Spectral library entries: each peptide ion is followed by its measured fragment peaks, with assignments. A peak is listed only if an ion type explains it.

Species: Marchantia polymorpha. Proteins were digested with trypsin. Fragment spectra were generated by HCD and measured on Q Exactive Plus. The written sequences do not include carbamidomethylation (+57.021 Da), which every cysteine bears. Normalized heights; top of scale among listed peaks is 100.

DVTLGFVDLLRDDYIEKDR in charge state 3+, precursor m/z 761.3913
[
411.222 [6] [b(4)-H2O]
418.244 [3] [y(3)]
661.843 [2] [y(10)^2]
718.379 [11] [y(11)^2]
755.394 [3] [parent-H2O^3]
775.892 [12] [y(12)^2]
823.430 [5] [y(6)]
825.426 [16] [y(13)^2]
898.960 [17] [y(14)^2]
918.462 [4] [y(15)-H2O^2]
927.471 [100] [y(15)^2]
938.455 [2] [y(7)]
975.492 [2] [y(16)-NH3^2]
984.013 [31] [y(16)^2]
1025.526 [2] [y(17)-H2O^2]
1026.027 [3] [y(17)-NH3^2]
1034.538 [53] [y(17)^2]
]
Est. probability: 0.99

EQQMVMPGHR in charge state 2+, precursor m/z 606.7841
[
101.071 [22] [imm(Q)]
102.055 [12] [a(1)]
110.071 [24] [imm(H)]
112.086 [6] [imm(R-NH3)]
175.119 [37] [y(1)]
240.097 [50] [b(2)-H2O]
241.080 [12] [b(2)-NH3]
258.108 [13] [b(2)]
368.156 [71] [b(3)-H2O]
386.165 [15] [b(3)]
449.224 [17] [y(4)-NH3]
466.251 [100] [y(4)]
499.196 [23] [b(4)-H2O]
597.293 [71] [y(5)]
696.360 [68] [y(6)]
827.400 [54] [y(7)]
955.458 [44] [y(8)]
]
Est. probability: 0.99

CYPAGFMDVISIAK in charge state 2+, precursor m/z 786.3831
[
120.081 [2] [imm(F)]
129.102 [3] [y(1)-H2O]
130.086 [2] [y(1)-NH3]
133.043 [6] [a(1)]
136.075 [3] [imm(Y)]
141.102 [10] [int(PA-CO)]
147.112 [4] [y(1)]
169.097 [12] [int(PA)]
200.139 [1] [y(2)-H2O]
201.122 [1] [y(2)-NH3]
205.097 [9] [int(GF)]
218.149 [8] [y(2)]
226.118 [6] [int(PAG)]
296.105 [100] [a(2)]
306.090 [1] [b(2)-H2O]
324.100 [19] [b(2)]
331.234 [1] [y(3)]
373.187 [6] [int(PAGF)]
418.266 [7] [y(4)]
421.153 [6] [b(3)]
504.225 [2] [int(PAGFM)]
531.349 [5] [y(5)]
619.251 [6] [int(PAGFMD)]
624.835 [49] [y(12)^2]
630.421 [4] [y(6)]
706.370 [4] [y(13)^2]
745.446 [7] [y(7)]
876.486 [10] [y(8)]
1023.552 [5] [y(9)]
1080.572 [23] [y(10)]
1151.609 [14] [y(11)]
1230.641 [2] [y(12)-H2O]
1248.662 [58] [y(12)]
]
Est. probability: 0.99